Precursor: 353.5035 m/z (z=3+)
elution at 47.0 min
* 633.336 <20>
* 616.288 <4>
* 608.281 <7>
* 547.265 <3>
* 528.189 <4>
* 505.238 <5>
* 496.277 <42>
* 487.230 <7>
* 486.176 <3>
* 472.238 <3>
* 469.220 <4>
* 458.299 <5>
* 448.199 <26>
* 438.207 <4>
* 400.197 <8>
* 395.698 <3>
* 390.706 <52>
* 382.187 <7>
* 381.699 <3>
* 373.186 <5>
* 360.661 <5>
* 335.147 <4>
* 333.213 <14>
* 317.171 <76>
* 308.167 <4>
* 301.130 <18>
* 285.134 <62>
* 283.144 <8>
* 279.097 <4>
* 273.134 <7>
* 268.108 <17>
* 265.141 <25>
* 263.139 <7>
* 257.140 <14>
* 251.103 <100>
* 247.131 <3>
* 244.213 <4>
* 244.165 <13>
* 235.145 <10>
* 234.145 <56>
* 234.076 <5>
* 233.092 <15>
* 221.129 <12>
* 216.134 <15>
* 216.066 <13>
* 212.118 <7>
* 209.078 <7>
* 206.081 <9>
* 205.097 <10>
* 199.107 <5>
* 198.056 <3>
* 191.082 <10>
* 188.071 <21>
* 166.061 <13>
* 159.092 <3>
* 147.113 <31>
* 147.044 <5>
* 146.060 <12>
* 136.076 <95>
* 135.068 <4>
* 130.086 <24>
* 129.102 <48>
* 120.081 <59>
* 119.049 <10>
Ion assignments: y1 147.113 | y2 234.145 | y3 333.213 | y4 496.277 | y5 633.336 | y5^2 317.171 | y6^2 390.706 | y7^2 472.238 | b2 279.097 | y1-H2O 129.102 | y1-NH3 130.086 | y2-H2O 216.134 | y5-H2O^2 308.167 | y6-H2O^2 381.699 | a2 251.103 | internal YV-CO 235.145 | internal FH-CO 257.140 | internal YV 263.139 | internal HY-CO 273.134 | internal FH 285.134 | internal HY 301.130 | internal HYV 400.197 | internal YFH 448.199 | internal HYVS 487.230 | internal FHYV 547.265 | Imm-F 120.081 | Imm-Y 136.076
Proposed sequence: DYFHYVSK [99%]
Monoisotopic mass: 1057.4869 Da
Error: +1.7 ppm
Explained intensity: 73%
Backbone bonds with an ion: 7 of 7
Order taken from the database: none

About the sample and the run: Biological source: Entamoeba histolytica HM-1:IMSS. Sample conditions: strain: HM-1:IMSS; material: trophozoites; genotype: empty vector (pEhEx-HA mock); treatment: DSP crosslinking; medium: BIS medium; extract: anti-HA co-immunoprecipitation eluate. The peptides result from digestion with trypsin. Measured on Orbitrap Fusion Lumos.